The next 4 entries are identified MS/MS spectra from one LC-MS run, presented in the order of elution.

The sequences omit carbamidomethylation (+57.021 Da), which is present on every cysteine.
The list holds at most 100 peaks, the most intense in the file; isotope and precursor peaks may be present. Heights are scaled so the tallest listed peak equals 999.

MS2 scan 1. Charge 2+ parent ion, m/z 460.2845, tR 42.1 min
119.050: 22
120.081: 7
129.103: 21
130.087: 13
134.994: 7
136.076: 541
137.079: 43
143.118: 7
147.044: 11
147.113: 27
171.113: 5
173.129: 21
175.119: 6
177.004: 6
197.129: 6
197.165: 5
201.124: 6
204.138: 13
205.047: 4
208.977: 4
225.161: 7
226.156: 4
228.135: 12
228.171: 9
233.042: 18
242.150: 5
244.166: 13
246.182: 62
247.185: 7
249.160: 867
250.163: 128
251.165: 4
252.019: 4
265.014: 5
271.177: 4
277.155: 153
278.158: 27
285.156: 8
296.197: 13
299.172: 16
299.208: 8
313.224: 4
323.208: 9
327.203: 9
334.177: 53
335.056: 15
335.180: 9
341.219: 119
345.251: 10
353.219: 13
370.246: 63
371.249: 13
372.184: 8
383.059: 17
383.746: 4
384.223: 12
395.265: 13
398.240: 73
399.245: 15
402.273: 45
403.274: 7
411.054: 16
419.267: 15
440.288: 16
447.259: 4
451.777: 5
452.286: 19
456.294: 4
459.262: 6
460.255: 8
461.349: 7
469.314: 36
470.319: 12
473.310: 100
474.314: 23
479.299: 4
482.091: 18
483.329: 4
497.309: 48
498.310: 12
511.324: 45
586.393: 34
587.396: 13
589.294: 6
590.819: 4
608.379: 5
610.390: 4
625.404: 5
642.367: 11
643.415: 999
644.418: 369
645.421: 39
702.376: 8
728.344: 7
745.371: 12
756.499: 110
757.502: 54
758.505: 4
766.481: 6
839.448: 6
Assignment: YLGLAGVVK (confidence 99%)
Fragment ions: 147.113 -> y1; 246.182 -> y2; 345.251 -> y3; 402.273 -> y4; 473.310 -> y5; 586.393 -> y6; 643.415 -> y7; 756.499 -> y8; 277.155 -> b2; 334.177 -> b3; 447.259 -> b4; 129.103 -> y1-H2O; 130.087 -> y1-NH3; 228.171 -> y2-H2O; 249.160 -> a2; 419.267 -> a4; 143.118 -> LG-CO internal; 171.113 -> LG internal; 228.135 -> AGV internal; 242.150 -> GLA internal; 299.172 -> GLAG internal; 327.203 -> AGVV internal; 341.219 -> LAGV internal; 136.076 -> imm Y; 137.079 -> imm Y M+1; 247.185 -> y2 M+1; 250.163 -> a2 M+1; 251.165 -> a2 M+2; 278.158 -> b2 M+1; 335.180 -> b3 M+1; 403.274 -> y4 M+1; 474.314 -> y5 M+1; 587.396 -> y6 M+1; 644.418 -> y7 M+1; 645.421 -> y7 M+2; 757.502 -> y8 M+1; 758.505 -> y8 M+2

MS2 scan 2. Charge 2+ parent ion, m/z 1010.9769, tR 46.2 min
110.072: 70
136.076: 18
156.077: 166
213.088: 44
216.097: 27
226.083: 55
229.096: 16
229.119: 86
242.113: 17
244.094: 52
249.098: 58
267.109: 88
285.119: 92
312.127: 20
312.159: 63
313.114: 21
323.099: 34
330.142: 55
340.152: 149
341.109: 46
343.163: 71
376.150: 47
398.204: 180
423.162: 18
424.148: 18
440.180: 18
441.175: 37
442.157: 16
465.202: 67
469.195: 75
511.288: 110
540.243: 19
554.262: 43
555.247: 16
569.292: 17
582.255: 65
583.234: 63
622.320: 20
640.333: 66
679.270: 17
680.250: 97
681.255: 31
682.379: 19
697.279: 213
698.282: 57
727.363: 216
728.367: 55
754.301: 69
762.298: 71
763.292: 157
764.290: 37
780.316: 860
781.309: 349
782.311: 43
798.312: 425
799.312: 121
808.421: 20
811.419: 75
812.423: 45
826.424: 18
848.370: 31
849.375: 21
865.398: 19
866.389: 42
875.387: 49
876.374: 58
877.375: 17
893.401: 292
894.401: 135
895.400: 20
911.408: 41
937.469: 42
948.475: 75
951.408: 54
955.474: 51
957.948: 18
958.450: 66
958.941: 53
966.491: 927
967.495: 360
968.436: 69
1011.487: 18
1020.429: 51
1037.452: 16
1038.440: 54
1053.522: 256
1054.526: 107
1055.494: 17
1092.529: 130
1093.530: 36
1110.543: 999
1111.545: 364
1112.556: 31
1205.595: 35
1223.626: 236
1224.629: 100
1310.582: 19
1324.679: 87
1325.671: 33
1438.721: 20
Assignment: [Gln->pyro-Glu]-QEVENNTLGSPAASELLEH (confidence 99%)
Fragment ions: 156.077 -> y1; 285.119 -> y2; 398.204 -> y3; 511.288 -> y4; 640.333 -> y5; 727.363 -> y6; 966.491 -> y9; 1053.522 -> y10; 1110.543 -> y11; 1223.626 -> y12; 1324.679 -> y13; 1438.721 -> y14; 340.152 -> b3; 469.195 -> b4; 583.234 -> b5; 697.279 -> b6; 911.408 -> b8; 968.436 -> b9; 267.109 -> y2-H2O; 622.320 -> y5-H2O; 948.475 -> y9-H2O; 1092.529 -> y11-H2O; 679.270 -> b6-H2O; 680.250 -> b6-NH3; 780.316 -> b7-H2O; 781.309 -> b7-NH3; 893.401 -> b8-H2O; 951.408 -> b9-NH3; 1037.452 -> b10-H2O; 1038.440 -> b10-NH3; 213.088 -> a2; 312.159 -> a3; 216.097 -> NT internal; 226.083 -> EN-H2O internal; 229.119 -> EV internal; 242.113 -> GSP internal; 244.094 -> EN internal; 330.142 -> NNT internal; 343.163 -> VEN internal; 569.292 -> PAASEL internal; 110.072 -> imm H; 681.255 -> b6-NH3 M+1; 698.282 -> b6 M+1; 728.367 -> y6 M+1; 782.311 -> b7-NH3 M+1; 894.401 -> b8-H2O M+1; 895.400 -> b8-H2O M+2; 967.495 -> y9 M+1; 1054.526 -> y10 M+1; 1093.530 -> y11-H2O M+1; 1111.545 -> y11 M+1; 1112.556 -> y11 M+2; 1224.629 -> y12 M+1; 1325.671 -> y13 M+1

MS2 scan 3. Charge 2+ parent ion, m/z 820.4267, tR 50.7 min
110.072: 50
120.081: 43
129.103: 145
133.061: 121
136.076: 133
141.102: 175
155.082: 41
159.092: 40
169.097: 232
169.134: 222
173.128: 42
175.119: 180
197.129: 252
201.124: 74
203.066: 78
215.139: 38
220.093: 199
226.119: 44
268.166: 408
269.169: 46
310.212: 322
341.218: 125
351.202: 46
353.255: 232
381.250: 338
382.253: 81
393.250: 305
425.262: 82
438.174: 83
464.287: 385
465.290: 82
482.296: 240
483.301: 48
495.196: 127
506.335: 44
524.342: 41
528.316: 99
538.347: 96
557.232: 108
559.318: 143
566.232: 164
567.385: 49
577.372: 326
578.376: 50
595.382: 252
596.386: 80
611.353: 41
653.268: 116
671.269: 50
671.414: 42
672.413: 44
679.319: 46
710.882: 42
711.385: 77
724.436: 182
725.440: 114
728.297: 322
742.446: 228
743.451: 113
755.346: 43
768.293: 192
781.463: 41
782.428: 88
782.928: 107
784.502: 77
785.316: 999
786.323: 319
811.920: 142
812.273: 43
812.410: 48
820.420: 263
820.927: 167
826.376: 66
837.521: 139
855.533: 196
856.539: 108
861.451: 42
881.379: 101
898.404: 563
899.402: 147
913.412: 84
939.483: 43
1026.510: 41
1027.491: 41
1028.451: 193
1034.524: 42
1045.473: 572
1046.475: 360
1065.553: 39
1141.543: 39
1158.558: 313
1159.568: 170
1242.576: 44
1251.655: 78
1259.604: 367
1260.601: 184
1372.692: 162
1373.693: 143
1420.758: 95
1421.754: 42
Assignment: APVLTLFIGGNHEASN (confidence 99%)
Fragment ions: 133.061 -> y1; 220.093 -> y2; 557.232 -> y5; 671.269 -> y6; 728.297 -> y7; 785.316 -> y8; 898.404 -> y9; 1045.473 -> y10; 1158.558 -> y11; 1259.604 -> y12; 1372.692 -> y13; 169.097 -> b2; 268.166 -> b3; 381.250 -> b4; 482.296 -> b5; 595.382 -> b6; 742.446 -> b7; 855.533 -> b8; 1420.758 -> b14; 710.882 -> b14 2+; 203.066 -> y2-NH3; 653.268 -> y6-H2O; 768.293 -> y8-NH3; 881.379 -> y9-NH3; 1028.451 -> y10-NH3; 1242.576 -> y12-NH3; 464.287 -> b5-H2O; 577.372 -> b6-H2O; 724.436 -> b7-H2O; 837.521 -> b8-H2O; 141.102 -> a2; 353.255 -> a4; 567.385 -> a6; 811.920 -> p-NH3 2+; 169.134 -> PV-CO internal; 197.129 -> PV internal; 215.139 -> LT internal; 310.212 -> PVL internal; 438.174 -> GNHE internal; 524.342 -> PVLTL internal; 671.414 -> PVLTLF internal; 110.072 -> imm H; 120.081 -> imm F; 269.169 -> b3 M+1; 382.253 -> b4 M+1; 465.290 -> b5-H2O M+1; 483.301 -> b5 M+1; 578.376 -> b6-H2O M+1; 596.386 -> b6 M+1; 725.440 -> b7-H2O M+1; 743.451 -> b7 M+1; 786.323 -> y8 M+1; 856.539 -> b8 M+1; 899.402 -> y9 M+1; 1046.475 -> y10 M+1; 1159.568 -> y11 M+1; 1260.601 -> y12 M+1; 1373.693 -> y13 M+1; 1421.754 -> b14 M+1

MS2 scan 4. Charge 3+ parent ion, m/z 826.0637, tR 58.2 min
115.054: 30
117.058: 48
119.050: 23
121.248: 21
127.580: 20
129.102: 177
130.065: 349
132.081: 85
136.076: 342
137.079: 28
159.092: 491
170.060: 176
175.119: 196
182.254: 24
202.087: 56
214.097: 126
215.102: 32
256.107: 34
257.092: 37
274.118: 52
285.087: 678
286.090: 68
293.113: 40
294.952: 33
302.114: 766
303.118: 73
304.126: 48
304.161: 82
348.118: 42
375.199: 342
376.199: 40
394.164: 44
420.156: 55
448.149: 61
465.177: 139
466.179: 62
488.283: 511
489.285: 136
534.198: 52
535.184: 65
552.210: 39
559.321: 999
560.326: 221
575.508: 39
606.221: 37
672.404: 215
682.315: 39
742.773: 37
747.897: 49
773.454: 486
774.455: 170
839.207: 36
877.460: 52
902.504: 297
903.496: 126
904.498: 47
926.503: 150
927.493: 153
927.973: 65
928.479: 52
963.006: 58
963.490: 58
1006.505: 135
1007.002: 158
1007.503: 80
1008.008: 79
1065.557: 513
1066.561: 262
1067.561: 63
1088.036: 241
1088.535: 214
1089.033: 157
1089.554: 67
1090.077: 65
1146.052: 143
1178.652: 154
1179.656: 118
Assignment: AVAGCCHGELDKIYETLALAER (confidence 90%)
Fragment ions: 175.119 -> y1; 304.161 -> y2; 375.199 -> y3; 488.283 -> y4; 559.321 -> y5; 672.404 -> y6; 773.454 -> y7; 902.504 -> y8; 1065.557 -> y9; 1178.652 -> y10; 293.113 -> YE internal; 394.164 -> YET internal; 136.076 -> imm Y; 137.079 -> imm Y M+1; 376.199 -> y3 M+1; 489.285 -> y4 M+1; 560.326 -> y5 M+1; 774.455 -> y7 M+1; 1066.561 -> y9 M+1; 1067.561 -> y9 M+2; 1179.656 -> y10 M+1

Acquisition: Sample species: Homo sapiens. Acquired with HCD fragmentation.